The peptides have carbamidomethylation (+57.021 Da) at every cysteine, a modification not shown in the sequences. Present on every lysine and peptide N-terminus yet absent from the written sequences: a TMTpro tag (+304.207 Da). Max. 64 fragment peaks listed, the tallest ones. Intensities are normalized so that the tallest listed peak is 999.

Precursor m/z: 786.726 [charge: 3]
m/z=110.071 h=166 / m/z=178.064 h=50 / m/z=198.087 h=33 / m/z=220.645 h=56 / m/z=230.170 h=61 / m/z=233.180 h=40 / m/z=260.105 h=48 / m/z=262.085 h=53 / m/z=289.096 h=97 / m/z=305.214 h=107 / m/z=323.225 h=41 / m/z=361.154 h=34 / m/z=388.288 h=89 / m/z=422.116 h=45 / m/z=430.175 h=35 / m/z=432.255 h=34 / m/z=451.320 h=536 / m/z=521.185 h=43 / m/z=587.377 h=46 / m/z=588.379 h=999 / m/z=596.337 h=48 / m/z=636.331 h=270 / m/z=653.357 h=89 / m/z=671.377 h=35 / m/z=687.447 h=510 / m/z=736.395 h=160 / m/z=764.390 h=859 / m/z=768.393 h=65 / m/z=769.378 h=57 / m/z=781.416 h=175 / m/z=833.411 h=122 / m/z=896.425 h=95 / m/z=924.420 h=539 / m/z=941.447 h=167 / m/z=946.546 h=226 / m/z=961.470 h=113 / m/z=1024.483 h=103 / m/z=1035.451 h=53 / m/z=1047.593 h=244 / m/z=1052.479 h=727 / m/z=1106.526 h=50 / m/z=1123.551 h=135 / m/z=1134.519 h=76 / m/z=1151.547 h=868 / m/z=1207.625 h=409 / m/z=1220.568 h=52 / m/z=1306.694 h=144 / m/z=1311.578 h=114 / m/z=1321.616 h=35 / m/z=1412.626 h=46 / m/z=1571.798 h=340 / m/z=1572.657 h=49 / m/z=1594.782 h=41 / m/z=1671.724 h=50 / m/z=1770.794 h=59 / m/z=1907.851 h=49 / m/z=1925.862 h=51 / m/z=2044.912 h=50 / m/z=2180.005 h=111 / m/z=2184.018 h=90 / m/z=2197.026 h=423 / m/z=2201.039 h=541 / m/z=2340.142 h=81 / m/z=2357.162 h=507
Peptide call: not identified

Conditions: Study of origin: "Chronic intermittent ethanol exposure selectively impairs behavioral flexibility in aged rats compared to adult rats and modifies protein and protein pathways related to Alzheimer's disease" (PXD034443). Sample organism: Rattus norvegicus. Sample conditions: material: hippocampus; time: aged (70 weeks old at start); tmt mix: ethanol gavage and water gavage rats; fraction: 8. The protein sample was treated with trypsin for digestion. What were the spectra measured on? Q Exactive HF.